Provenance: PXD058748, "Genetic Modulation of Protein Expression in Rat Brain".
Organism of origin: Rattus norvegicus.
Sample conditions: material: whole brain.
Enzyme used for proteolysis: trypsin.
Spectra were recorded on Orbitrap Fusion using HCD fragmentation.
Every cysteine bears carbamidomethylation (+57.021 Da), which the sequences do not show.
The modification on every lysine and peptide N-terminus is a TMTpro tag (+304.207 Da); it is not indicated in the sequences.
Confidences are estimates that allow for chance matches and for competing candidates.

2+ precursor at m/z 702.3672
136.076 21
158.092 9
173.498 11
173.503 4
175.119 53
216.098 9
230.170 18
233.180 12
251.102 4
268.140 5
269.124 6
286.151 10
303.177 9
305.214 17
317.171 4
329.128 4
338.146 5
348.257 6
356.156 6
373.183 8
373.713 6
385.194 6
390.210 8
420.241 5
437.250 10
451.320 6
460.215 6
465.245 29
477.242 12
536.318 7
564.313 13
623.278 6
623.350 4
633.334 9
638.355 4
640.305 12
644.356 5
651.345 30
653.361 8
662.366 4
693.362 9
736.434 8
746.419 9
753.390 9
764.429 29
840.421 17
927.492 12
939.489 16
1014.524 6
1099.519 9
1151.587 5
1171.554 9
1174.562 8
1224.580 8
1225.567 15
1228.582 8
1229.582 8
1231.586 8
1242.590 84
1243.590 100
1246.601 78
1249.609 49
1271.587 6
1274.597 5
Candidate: CVSIYSSQR (0.99)
Modified residues: only the fixed ones; Monoisotopic mass: 1402.7199 Da; Error: -0.1 ppm; Matched intensity: 42%; Bond coverage: 8 of 8; Protein match: Semaphorin-7A (Sema7a, A6J4Y5); Species: Rattus norvegicus; Precursor neutral mass: 1402.720 Da; Residues whose order the peaks leave open: none
What each peak is:
mz,ion
175.119,y1+
303.177,y2+
390.210,y3+
477.242,y4+
640.305,y5+
753.390,y6+
840.421,y7+
939.489,y8+
465.245,b1+
564.313,b2+
651.345,b3+
764.429,b4+
927.492,b5+
1014.524,b6+
158.092,y1-NH3+
286.151,y2-NH3+
373.183,y3-NH3+
460.215,y4-NH3+
623.278,y5-NH3+
633.334,b3-H2O+
746.419,b4-H2O+
437.250,a1+
536.318,a2+
623.350,a3+
736.434,a4+
693.362,precursor-H2O++
136.076,Imm-Y
305.214,intact tag